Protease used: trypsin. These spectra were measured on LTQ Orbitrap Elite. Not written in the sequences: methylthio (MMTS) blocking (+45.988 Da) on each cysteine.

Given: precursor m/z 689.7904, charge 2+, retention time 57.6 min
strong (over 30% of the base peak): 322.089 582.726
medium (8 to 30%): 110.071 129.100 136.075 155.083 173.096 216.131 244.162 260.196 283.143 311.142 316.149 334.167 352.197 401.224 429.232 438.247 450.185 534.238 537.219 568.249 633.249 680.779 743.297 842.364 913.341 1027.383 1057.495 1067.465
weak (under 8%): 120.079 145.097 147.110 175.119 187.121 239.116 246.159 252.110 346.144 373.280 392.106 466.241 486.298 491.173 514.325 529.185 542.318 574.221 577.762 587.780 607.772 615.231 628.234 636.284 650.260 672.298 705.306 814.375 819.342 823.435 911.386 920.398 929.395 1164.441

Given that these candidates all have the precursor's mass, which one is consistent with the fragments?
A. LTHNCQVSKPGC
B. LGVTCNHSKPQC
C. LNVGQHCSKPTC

A, peptide LTHNCQVSKPGC.

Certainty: confident, 99%
Fragment matches: imm. H = 110.07, int PG = 155.08, int TH = 239.12, int HN = 252.11, y3 = 322.09, b3 = 352.20, int NCQ = 392.11, a4 = 438.25, y4 = 450.19, b4 = 466.24, int NCQV = 491.17, y5 = 537.22, y10 2+ = 582.73, y11 2+ = 633.25, y6 = 636.28, precursor-H2O 2+ = 680.78, b6 = 743.30, a7 = 814.38, b7 = 842.36, b8-H2O = 911.39, y8 = 913.34, b8 = 929.40, y9 = 1027.38, b9 = 1057.50, y10 = 1164.44